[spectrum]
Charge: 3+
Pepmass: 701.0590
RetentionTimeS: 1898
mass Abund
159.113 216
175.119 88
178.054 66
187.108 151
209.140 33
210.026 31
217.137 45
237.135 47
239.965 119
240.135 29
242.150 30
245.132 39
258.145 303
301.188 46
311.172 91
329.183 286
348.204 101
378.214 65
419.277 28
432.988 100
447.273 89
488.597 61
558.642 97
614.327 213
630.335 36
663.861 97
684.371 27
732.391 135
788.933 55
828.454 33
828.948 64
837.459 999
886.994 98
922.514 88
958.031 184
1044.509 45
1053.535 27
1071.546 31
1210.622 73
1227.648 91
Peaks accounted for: y1 +R = 175.119, y11 = 1227.648, y11²⁺ = 614.327, y12²⁺ +V = 663.861, y13²⁺ +H = 732.391, y14²⁺ +L = 788.933, y15²⁺ +P = 837.459, y16²⁺ +V = 886.994, y17²⁺ +A = 922.514, y18²⁺ +A = 958.031, b2 +SV = 187.108, b3 +A = 258.145, b4 +A = 329.183, y11-NH3 = 1210.622, y15-H2O²⁺ = 828.454, y15-NH3²⁺ = 828.948, b3-H2O = 240.135, b4-H2O = 311.172, a2 = 159.113, a4 = 301.188, internal-HV-CO = 209.140, internal-HV = 237.135, internal-VAA = 242.150, internal-PLH = 348.204, internal-VPLH = 447.273
Possible peptides:
1. SVAAVPLHVPEEGLGVNTRR - 90%
Modifications: none | Chemical formula: C91H153N29O28 | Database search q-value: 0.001 | Protein's organism: Candidatus Nitrospira | Measured neutral mass: 2100.155 Da | Stretches of unproven order: S1-V2, P10-R19

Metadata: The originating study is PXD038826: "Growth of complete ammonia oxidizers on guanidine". Sample organism: Candidatus Nitrospira inopinata. Digested with trypsin. The fragmentation method was HCD, and the measurements were made on Q Exactive HF.